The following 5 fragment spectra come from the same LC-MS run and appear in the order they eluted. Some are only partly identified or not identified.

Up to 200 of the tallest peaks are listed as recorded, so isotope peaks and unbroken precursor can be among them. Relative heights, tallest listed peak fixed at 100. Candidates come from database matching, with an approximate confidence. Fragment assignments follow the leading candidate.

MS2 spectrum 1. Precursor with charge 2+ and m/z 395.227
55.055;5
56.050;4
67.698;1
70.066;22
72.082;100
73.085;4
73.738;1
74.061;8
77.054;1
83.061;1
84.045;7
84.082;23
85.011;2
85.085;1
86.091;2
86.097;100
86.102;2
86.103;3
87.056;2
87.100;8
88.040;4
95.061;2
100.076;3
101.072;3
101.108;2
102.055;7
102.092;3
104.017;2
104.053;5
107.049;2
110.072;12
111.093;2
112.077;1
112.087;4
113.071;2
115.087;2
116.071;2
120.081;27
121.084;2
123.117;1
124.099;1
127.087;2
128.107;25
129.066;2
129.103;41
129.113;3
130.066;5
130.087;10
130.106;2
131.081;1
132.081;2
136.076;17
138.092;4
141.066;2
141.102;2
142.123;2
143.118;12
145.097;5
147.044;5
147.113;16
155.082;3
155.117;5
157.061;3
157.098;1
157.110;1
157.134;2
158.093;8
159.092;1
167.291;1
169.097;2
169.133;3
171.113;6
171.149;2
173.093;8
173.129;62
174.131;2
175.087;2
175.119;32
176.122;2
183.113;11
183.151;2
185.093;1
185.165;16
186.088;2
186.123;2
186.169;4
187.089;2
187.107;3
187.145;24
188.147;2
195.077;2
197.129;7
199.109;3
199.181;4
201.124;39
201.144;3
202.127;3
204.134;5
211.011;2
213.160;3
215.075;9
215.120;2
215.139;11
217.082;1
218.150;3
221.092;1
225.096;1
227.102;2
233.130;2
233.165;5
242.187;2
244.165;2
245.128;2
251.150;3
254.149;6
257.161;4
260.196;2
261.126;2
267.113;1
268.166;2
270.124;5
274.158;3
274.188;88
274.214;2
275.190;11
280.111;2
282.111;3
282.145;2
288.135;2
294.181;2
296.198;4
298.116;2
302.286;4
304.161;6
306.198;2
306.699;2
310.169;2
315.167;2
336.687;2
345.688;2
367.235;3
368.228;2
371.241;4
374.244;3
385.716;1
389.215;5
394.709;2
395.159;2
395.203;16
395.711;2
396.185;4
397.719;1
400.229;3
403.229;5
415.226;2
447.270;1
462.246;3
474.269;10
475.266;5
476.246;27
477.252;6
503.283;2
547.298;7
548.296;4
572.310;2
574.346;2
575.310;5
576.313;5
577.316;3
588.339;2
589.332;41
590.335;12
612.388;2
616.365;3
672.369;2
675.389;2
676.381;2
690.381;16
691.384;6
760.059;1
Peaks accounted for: 175.119 is y1; 274.188 is y2; 389.215 is y3; 476.246 is y4; 589.332 is y5; 690.381 is y6; 201.124 is b2; 157.110 is y1-18; 158.093 is y1-17; 257.161 is y2-17; 572.310 is y5-17; 672.369 is y6-18; 336.687 is y6-18^2; 183.113 is b2-18; 296.198 is b3-18; 173.129 is a2; 187.145 is int(TL-28); 197.129 is int(TL-18); 215.139 is int(TL); 72.082 is V immonium; 74.061 is T immonium; 86.097 is L/I immonium; 88.040 is D immonium; 112.087 is R-17 immonium; 129.113 is R immonium; 73.085 is V immonium+i; 174.131 is a2+i; 176.122 is y1+i; 188.147 is int(TL-28)+i; 202.127 is b2+i; 275.190 is y2+i; 477.252 is y4+i; 590.335 is y5+i; 691.384 is y6+i
Peptide call: VTLSDVR
Estimated confidence: highly likely
Molecular formula: C33H60N10O12

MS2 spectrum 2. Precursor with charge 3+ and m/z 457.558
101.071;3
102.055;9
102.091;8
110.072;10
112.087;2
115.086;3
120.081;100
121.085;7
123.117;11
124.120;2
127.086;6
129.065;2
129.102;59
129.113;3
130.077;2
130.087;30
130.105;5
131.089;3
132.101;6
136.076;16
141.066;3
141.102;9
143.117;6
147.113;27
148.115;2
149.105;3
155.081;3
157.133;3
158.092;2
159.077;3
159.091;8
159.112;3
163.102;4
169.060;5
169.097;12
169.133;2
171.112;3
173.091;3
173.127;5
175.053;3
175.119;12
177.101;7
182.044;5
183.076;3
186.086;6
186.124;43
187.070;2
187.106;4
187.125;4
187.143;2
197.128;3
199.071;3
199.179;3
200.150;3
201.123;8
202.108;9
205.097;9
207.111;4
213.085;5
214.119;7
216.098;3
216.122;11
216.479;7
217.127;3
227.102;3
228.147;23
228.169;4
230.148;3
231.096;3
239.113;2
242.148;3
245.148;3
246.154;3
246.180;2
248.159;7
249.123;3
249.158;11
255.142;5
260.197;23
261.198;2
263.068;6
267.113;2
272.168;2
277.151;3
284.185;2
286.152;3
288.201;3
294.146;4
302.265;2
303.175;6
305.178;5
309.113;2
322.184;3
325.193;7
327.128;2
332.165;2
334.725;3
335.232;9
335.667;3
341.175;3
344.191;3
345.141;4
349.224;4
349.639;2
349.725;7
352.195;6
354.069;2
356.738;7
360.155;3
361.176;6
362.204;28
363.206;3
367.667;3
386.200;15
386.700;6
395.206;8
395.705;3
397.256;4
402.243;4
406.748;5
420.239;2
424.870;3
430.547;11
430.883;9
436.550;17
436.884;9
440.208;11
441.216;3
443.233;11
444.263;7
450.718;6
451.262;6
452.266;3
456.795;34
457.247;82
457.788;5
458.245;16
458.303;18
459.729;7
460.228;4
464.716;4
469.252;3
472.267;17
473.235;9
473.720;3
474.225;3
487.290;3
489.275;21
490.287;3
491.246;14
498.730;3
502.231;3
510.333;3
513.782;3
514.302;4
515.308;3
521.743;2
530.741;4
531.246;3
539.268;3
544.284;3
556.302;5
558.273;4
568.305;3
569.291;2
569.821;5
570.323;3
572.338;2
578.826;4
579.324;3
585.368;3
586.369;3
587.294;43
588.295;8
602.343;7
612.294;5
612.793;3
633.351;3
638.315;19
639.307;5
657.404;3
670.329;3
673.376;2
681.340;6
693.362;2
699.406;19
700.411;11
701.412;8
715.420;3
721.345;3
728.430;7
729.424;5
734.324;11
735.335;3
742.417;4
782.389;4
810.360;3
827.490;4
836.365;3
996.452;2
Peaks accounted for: 175.119 is y1; 443.233 is y4; 544.284 is y5; 681.340 is y6; 341.175 is y6^2; 996.452 is y8; 498.730 is y8^2; 612.294 is y11^2; 205.097 is b2; 464.716 is b8^2; 158.092 is y1-17; 332.165 is y6-18^2; 539.268 is y9-18^2; 177.101 is a2; 102.055 is E immonium; 110.072 is H immonium; 112.087 is R-17 immonium; 120.081 is F immonium; 129.113 is R immonium; 159.091 is W immonium; 121.085 is F immonium+i; 612.793 is y11^2+i
Peptide call: FGAVWEHTPGNR
Estimated confidence: more likely than not
Probably mixed in: RAPFDM[+15.9949]FEGGTK, charge 3, m/z 457.88; its peaks: 147.113 is y1; 228.147 is b2; 248.159 is y2; 305.178 is y3; 362.204 is y4; 472.267 is b4; 491.246 is y5; 587.294 is b5; 638.315 is y6; 734.324 is b6

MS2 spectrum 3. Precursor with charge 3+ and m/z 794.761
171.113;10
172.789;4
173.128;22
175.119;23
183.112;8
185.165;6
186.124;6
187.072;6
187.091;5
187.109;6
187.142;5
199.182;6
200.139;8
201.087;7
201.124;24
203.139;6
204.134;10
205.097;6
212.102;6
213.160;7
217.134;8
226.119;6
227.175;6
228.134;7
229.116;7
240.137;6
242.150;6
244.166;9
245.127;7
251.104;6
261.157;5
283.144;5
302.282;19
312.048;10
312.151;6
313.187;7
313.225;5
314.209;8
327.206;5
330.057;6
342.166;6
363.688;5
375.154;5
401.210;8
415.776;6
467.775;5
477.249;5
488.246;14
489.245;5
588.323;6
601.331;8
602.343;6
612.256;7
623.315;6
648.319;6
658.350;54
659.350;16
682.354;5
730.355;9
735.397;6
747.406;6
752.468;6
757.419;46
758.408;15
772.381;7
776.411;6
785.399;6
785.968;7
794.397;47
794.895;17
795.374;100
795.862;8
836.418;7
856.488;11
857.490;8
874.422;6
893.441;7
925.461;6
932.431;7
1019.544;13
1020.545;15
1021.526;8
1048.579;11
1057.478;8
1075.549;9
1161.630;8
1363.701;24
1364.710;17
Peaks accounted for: 175.119 is y1; 401.210 is y3; 488.246 is y4; 601.331 is y5; 658.350 is y6; 757.419 is y7; 856.488 is y8; 1019.544 is y9; 201.124 is b2; 314.209 is b3; 1048.579 is b10; 1363.701 is b13; 682.354 is b13^2; 183.112 is b2-18; 173.128 is a2; 489.245 is y4+i; 659.350 is y6+i; 857.490 is y8+i; 1020.545 is y9+i; 1364.710 is b13+i
Peptide call: SLLLNALHDALSDYVVGLSPER
Estimated confidence: almost certain
Molecular formula: C106H172N28O34

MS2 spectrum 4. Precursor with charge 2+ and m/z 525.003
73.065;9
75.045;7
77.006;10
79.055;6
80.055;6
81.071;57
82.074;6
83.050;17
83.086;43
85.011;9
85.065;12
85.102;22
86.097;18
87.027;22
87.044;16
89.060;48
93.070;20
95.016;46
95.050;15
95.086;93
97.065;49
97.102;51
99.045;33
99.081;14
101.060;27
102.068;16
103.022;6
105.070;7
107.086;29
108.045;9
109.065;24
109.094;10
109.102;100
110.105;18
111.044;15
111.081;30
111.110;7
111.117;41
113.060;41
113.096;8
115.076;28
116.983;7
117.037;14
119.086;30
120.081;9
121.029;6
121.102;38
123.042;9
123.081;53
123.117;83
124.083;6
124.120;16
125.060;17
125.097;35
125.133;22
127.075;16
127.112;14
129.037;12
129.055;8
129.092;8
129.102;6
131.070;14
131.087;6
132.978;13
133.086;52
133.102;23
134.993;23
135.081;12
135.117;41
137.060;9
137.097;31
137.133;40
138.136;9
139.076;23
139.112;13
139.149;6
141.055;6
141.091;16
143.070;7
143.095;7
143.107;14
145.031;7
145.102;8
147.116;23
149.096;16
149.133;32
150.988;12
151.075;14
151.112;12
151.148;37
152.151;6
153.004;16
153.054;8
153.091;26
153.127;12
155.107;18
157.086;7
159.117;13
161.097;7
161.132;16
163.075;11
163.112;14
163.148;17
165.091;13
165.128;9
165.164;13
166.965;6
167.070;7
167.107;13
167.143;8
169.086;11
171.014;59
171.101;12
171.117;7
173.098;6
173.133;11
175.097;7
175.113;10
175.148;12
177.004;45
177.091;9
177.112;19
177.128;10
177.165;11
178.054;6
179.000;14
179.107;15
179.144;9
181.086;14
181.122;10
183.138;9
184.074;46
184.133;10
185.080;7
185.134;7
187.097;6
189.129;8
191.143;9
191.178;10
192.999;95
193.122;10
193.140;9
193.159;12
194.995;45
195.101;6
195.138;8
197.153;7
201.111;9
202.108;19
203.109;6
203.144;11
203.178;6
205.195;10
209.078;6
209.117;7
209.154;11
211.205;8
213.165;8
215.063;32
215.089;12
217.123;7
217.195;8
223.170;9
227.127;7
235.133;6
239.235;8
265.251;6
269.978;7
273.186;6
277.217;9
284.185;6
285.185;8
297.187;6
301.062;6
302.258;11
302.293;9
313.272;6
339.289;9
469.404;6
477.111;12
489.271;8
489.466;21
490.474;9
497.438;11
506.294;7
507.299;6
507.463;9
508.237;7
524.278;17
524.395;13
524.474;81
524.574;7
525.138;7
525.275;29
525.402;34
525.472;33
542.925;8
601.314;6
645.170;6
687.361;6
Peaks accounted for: nothing assigned
Peptide call: no confident match

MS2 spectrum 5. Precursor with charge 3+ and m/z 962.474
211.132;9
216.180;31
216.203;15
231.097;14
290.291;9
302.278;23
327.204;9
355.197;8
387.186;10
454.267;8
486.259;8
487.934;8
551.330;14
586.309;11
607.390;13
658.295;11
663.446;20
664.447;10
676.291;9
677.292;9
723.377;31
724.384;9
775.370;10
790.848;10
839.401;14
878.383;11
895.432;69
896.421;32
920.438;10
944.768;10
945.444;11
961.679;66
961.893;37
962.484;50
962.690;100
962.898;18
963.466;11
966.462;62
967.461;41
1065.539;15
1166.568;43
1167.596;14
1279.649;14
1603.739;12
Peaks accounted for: nothing assigned
Peptide call: no reliable match

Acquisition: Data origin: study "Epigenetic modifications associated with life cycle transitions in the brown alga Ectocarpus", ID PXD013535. The origin of the sample is Ectocarpus siliculosus. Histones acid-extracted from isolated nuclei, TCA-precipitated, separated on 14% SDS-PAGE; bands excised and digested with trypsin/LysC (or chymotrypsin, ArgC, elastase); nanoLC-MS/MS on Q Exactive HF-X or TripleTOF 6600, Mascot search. Recorded for this sample: strain: Ec32; material: histones from isolated nuclei; extract: acid-extracted histones, SDS-PAGE gel band, protease digest. Digestion protease: trypsin. MS2 spectra: HCD, acquired on Q Exactive HF-X.